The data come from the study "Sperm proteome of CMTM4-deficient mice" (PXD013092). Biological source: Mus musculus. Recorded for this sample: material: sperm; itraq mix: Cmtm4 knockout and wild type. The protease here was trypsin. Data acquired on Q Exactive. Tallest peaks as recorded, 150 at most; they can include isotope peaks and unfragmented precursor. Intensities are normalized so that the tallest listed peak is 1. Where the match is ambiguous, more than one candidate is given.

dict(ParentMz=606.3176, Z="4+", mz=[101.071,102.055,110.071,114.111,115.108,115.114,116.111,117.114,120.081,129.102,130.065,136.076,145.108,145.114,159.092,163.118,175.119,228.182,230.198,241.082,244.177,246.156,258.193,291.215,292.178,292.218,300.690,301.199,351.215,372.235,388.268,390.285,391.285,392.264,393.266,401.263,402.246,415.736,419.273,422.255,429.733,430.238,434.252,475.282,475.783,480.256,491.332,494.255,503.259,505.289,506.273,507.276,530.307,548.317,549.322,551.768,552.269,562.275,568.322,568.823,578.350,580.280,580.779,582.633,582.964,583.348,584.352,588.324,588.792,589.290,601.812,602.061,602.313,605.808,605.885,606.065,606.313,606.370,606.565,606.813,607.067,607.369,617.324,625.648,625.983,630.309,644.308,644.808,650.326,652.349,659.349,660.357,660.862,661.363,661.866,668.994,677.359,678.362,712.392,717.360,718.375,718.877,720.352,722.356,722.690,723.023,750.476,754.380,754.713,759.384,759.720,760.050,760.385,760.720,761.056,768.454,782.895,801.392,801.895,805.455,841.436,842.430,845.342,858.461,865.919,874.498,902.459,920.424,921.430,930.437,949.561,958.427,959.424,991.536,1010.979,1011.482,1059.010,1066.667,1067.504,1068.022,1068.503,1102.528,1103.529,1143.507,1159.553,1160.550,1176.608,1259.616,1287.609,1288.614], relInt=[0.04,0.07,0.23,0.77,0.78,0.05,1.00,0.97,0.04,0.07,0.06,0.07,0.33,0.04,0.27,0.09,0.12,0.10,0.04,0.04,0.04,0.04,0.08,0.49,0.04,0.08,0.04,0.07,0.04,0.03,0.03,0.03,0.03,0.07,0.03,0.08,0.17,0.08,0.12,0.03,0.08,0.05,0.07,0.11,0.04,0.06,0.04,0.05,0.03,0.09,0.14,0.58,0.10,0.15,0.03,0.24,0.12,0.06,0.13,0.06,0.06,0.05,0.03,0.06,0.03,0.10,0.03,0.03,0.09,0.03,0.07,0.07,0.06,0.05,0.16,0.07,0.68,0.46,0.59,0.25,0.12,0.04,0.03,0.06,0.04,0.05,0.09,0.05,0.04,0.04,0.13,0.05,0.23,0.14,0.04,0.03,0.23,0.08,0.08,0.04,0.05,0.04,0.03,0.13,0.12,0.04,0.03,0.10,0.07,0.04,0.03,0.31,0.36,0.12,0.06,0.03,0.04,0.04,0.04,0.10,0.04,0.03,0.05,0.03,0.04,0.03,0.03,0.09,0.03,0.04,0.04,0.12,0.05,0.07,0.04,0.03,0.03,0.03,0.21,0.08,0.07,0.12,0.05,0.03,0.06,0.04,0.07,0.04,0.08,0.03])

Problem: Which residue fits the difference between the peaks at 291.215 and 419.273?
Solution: The interval measures 128.058 and matches glutamine (Q), residue mass 128.059.

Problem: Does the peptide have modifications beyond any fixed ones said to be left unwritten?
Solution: Yes (an iTRAQ 4-plex tag on the N-terminus, an iTRAQ 4-plex tag on K11 and an iTRAQ 4-plex tag on K15).

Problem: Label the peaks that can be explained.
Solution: 101.071 = Q immonium; 102.055 = E immonium; 114.111 = reporter; 115.108 = reporter; 115.114 = reporter; 116.111 = reporter; 117.114 = reporter; 145.108 = cleaved tag; 159.092 = W immonium; 230.198 = a1; 258.193 = b1; 291.215 = y1; 292.178 = b3-NH3²⁺; 292.218 = y1+i; 300.690 = b3²⁺; 401.263 = y2-H2O; 402.246 = y2-NH3; 419.273 = y2; 429.733 = b5²⁺; 430.238 = b5²⁺+i; 475.282 = y5²⁺; 475.783 = y5²⁺+i; 494.255 = b6²⁺; 530.307 = y3-H2O; 548.317 = y3; 549.322 = y3+i; 551.768 = b7²⁺; 552.269 = b7²⁺+i; 568.322 = y6²⁺; 568.823 = y6²⁺+i; 580.280 = b8²⁺; 580.779 = b8²⁺+i; 582.633 = b11³⁺; 582.964 = b11³⁺+i; 583.348 = b3-NH3; 584.352 = b3-NH3+i; 588.324 = int. WK(itraq4)E; 601.812 = prec-H2O⁴⁺; 602.061 = prec-NH3⁴⁺; 602.313 = prec-NH3⁴⁺+i; 606.313 = prec⁴⁺; 606.565 = prec⁴⁺+i; 606.813 = prec⁴⁺+2i; 607.067 = prec⁴⁺+3i; 625.648 = b12³⁺; 625.983 = b12³⁺+i; 644.308 = b9²⁺; 644.808 = b9²⁺+i; 652.349 = y8-NH3²⁺; 659.349 = y4-H2O; 660.357 = y4-H2O+i; 660.862 = y8²⁺; 661.363 = y8²⁺+i; 661.866 = y8²⁺+2i; 677.359 = y4; 678.362 = y4+i; 712.392 = b4-NH3; 718.375 = y9²⁺; 718.877 = y9²⁺+i; 722.356 = y14³⁺; 722.690 = y14³⁺+i; 723.023 = y14³⁺+2i; 782.895 = y10²⁺; 841.436 = b5-NH3; 858.461 = b5; 949.561 = y5; 1102.528 = b7; 1103.529 = b7+i; 1159.553 = b8; 1160.550 = b8+i; 1259.616 = a9; 1287.609 = b9; 1288.614 = b9+i

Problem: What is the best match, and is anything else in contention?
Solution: (itraq4)-LWREEEDGQWK(itraq4)EEQK(itraq4), probability 90%

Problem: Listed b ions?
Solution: b1, b3, b5, b6, b7, b8, b9, b11 and b12.

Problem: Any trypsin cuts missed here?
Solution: Uncut after R3 and K11; total 2.

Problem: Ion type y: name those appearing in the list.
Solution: y1, y2, y3, y4, y5, y6, y8, y9, y10 and y14.